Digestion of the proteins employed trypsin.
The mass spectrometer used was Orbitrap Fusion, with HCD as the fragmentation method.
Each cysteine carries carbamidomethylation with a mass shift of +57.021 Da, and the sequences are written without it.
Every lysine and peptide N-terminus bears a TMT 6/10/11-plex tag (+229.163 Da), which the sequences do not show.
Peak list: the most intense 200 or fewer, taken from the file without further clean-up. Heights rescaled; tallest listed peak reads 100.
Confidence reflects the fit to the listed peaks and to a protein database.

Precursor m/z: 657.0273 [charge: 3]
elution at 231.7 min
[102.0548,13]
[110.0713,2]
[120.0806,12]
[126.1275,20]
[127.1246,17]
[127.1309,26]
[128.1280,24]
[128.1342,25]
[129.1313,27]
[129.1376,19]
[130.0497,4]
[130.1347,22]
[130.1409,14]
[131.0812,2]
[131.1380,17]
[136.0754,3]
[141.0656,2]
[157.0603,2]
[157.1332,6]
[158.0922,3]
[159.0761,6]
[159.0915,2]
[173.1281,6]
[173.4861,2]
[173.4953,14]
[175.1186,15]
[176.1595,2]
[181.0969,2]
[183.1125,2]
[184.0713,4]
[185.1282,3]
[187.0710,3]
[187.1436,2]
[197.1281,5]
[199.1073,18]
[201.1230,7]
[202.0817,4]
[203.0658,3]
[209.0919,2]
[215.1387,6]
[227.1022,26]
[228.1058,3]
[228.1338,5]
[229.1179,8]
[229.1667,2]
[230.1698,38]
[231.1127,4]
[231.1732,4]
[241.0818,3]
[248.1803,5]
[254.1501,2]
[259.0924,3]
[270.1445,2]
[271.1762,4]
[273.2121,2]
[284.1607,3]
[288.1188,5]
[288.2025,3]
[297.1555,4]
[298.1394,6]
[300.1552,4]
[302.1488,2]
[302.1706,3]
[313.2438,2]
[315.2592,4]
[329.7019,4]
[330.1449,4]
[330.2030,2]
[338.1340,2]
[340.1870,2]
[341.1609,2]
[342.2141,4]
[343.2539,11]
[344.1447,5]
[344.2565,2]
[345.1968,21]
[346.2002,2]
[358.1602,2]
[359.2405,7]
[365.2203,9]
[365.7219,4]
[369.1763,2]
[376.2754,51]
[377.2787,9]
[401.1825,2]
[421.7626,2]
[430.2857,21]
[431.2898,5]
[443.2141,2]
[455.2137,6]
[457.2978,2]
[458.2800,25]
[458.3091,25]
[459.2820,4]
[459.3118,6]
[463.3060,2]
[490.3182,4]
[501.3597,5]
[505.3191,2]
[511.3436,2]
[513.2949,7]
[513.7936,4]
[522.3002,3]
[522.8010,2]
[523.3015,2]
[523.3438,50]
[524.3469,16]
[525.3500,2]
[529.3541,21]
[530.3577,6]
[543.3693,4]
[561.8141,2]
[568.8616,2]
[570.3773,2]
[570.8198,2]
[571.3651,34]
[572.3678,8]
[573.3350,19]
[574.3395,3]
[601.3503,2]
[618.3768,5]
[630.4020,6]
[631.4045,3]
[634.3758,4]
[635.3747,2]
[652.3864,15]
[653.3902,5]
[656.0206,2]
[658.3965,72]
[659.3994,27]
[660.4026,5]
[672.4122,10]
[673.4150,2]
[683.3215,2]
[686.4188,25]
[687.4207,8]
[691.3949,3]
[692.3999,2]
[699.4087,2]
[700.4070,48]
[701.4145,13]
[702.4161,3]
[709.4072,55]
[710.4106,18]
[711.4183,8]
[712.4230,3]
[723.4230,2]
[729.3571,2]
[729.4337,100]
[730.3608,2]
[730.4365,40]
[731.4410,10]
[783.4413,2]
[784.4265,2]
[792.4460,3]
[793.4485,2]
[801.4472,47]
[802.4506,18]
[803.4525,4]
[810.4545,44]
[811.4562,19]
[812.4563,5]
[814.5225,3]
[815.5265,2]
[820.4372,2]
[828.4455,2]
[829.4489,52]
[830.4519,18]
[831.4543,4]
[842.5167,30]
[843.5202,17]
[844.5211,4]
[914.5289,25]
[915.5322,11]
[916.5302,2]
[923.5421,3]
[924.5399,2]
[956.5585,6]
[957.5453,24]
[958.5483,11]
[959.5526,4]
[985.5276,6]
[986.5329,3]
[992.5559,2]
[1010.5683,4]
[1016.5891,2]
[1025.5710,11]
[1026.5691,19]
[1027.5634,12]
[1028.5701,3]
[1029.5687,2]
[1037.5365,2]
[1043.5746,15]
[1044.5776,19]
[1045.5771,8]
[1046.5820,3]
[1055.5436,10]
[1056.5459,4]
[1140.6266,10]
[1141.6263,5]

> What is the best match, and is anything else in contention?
{"DILEEPEIDLDVALR": 0.99}

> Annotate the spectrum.
y1 175.1186 | y2 288.2025 | y3 359.2405 | y4 458.3091 | y5 573.3350 | y6 686.4188 | y7 801.4472 | y8 914.5289 | y9 1043.5746 | y10 1140.6266 | y10 2+ 570.8198 | b1 345.1968 | b2 458.2800 | b3 571.3651 | b4 700.4070 | b5 829.4489 | b7 1055.5436 | y1-NH3 158.0922 | y2-NH3 271.1762 | y3-NH3 342.2141 | y7-H2O 783.4413 | y7-NH3 784.4265 | y9-H2O 1025.5710 | y10-H2O 2+ 561.8141 | b7-H2O 1037.5365 | a2 430.2857 | a3 543.3693 | a4 672.4122 | int(PEI) 340.1870 | int(DLD) 344.1447 | int(EID) 358.1602 | int(DLDV) 443.2141 | int(PEID) 455.2137 | int(PEIDLD) 683.3215 | Imm-E 102.0548 | intact tag 230.1698 | tag reporter 126.1275 | tag reporter 127.1246 | tag reporter 127.1309 | tag reporter 128.1280 | tag reporter 128.1342 | tag reporter 129.1313 | tag reporter 129.1376 | tag reporter 130.1347 | tag reporter 130.1409 | tag reporter 131.1380 | intact tag 13C 231.1732 | b1 13C 346.2002 | a2 13C 431.2898 | b2 13C 459.2820 | y4 13C 459.3118 | b3 13C 572.3678 | y5 13C 574.3395 | a4 13C 673.4150 | y6 13C 687.4207 | b4 13C 701.4145 | b4 13C2 702.4161 | y7 13C 802.4506 | y7 13C2 803.4525 | b5 13C 830.4519 | b5 13C2 831.4543 | y8 13C 915.5322 | y8 13C2 916.5302 | b7 13C 1056.5459 | y10 13C 1141.6263
Another precursor seems to contribute: LSVEALNSLTGEFK (3+), giving y1 376.2754 | y2 523.3438 | b3 529.3541 | y3 652.3864 | b4 658.3965 | y4 709.4072 | b5 729.4337 | y5 810.4545 | b6 842.5167 | y6 923.5421 | b7 956.5585 | y7 1010.5683